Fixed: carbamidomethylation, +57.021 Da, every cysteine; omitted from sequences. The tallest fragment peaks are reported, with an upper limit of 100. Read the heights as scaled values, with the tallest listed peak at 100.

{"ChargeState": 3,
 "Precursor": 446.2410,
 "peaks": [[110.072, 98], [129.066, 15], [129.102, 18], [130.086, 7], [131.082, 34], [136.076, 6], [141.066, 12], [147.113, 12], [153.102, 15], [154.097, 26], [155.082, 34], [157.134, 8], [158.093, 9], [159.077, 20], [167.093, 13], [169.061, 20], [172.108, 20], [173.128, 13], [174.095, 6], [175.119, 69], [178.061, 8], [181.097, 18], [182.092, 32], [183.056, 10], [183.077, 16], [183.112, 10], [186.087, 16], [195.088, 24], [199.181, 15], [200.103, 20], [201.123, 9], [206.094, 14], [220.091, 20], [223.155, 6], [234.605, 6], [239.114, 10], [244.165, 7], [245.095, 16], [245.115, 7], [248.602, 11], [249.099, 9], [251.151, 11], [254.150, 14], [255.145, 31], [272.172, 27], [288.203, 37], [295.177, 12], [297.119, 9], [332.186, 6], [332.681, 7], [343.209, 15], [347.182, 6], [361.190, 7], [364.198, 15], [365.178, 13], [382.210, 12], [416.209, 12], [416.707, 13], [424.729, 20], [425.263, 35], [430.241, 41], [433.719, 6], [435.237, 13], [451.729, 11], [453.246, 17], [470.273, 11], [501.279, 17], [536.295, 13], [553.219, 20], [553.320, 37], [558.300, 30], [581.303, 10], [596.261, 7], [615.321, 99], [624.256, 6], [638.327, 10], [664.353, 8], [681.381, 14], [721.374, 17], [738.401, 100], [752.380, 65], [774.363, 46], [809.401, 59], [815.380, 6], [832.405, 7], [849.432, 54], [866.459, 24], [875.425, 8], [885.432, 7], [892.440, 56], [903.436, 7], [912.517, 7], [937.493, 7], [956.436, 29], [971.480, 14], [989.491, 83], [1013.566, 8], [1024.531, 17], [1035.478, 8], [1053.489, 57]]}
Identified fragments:
ion	m/z
y_1	175.12
y_2	288.20
y_3	425.26
y_4	553.32
y_5	681.38
y_6	738.40
y_7	866.46
y_8	937.49
y_9	1024.53
b_2	200.10
y_1-NH3	158.09
y_4-NH3	536.30
y_5-NH3	664.35
y_5-NH3^2	332.68
y_6-NH3	721.37
y_6-NH3^2	361.19
y_7-NH3	849.43
b_2-H2O	182.09
b_2-NH3	183.08
b_3-H2O	295.18
b_4-H2O	382.21
b_5-H2O	453.25
b_6-H2O	581.30
b_7-H2O	638.33
a_2	172.11
immonium H	110.07
Proposed sequence: QALSAQGQQHLR [99%]
Modifications: none | Calculated mass: 1335.7007 Da | Precursor error: +0.3 ppm | Bond coverage: 10 of 11 | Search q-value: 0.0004

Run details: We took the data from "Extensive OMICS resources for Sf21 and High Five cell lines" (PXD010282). Species in the dataset: Spodoptera frugiperda and Trichoplusia ni. Conditions of this sample: strain: Sf21; material: cells; extract: tryptic peptides, high pH reversed-phase prefractionated; method: MaxQuant Andromeda peak list, HCD FTMS. Digestion was done with trypsin. Peaks come from MaxQuant's processed lists, in which most multiply charged fragments are given as 1+.